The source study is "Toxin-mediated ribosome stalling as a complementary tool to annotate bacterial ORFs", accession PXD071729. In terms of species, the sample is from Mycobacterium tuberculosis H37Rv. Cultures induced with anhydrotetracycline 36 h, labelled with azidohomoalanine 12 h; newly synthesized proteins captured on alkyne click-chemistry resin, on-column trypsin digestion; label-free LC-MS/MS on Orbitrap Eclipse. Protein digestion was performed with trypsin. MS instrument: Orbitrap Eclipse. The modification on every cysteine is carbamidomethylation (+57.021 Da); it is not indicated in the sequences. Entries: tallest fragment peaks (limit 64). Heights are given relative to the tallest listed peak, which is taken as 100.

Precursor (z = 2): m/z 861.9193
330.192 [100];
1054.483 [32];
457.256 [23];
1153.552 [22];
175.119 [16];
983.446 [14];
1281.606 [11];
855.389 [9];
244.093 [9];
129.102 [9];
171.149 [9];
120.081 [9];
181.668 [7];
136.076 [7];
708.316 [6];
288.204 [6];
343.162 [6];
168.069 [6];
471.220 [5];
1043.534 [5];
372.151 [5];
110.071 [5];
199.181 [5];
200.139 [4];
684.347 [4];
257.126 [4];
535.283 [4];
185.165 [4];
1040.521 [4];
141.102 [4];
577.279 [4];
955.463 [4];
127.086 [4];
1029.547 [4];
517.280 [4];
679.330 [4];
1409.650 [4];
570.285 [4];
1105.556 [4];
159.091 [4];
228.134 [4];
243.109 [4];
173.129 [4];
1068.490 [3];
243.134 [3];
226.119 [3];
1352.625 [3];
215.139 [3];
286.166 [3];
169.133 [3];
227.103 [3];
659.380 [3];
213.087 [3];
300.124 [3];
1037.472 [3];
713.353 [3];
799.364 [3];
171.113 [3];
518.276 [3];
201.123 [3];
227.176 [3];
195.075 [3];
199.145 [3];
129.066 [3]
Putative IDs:
- VVDGAQVAQFMCELR | 0.99
PTMs: only the fixed ones
Precursor error: +0.7 ppm
Matched intensity: 38%
Cleavages seen: 12 of 14
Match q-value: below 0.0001
Source protein: Dihydrolipoyllysine-residue acyltransferase component of branched-chain alpha-ketoacid dehydrogenase complex (bkdC, O06159)
Labelled peaks:
- 120.081: imm. F
- 171.149: a2
- 175.119: y1
- 199.145: b2
- 244.093: DGA internal
- 257.126: GAQ internal
- 288.204: y2
- 343.162: VDGA internal
- 372.151: DGAQ internal
- 570.285: b6
- 577.279: y4
- 708.316: y5
- 855.389: y6
- 983.446: y7
- 1037.472: y8-NH3
- 1054.483: y8
- 1153.552: y9
- 1281.606: y10
- 1352.625: y11
- 1409.650: y12